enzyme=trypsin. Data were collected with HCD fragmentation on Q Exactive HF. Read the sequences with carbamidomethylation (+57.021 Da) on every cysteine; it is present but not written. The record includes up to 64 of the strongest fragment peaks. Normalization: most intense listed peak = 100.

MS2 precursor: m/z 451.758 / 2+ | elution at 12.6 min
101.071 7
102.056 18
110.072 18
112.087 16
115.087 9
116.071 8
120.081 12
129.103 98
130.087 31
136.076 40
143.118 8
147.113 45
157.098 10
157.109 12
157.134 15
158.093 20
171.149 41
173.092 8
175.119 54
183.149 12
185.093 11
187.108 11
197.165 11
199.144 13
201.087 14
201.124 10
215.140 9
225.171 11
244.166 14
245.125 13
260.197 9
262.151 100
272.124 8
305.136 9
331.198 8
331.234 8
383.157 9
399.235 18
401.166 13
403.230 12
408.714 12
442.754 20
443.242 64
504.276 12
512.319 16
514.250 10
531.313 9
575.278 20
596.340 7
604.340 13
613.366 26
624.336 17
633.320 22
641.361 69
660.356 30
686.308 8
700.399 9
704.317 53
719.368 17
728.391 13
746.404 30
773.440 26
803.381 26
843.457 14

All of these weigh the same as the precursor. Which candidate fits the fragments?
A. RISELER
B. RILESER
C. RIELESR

C; RIELESR. Matches (b and y ions) = 4 for A, 5 for B and 9 for C.

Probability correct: 99%
Fragment matches: 102.06: Imm-E | 112.09: Imm-R-NH3 | 157.11: y1-H2O | 158.09: y1-NH3 | 175.12: y1 | 245.13: y2-NH3 | 262.15: y2 | 399.24: b3 | 442.75: p-H2O^2 | 443.24: p-NH3^2 | 504.28: y4 | 512.32: b4 | 613.37: a5 | 624.34: b5-NH3 | 633.32: y5 | 641.36: b5 | 700.40: a6 | 728.39: b6 | 746.40: y6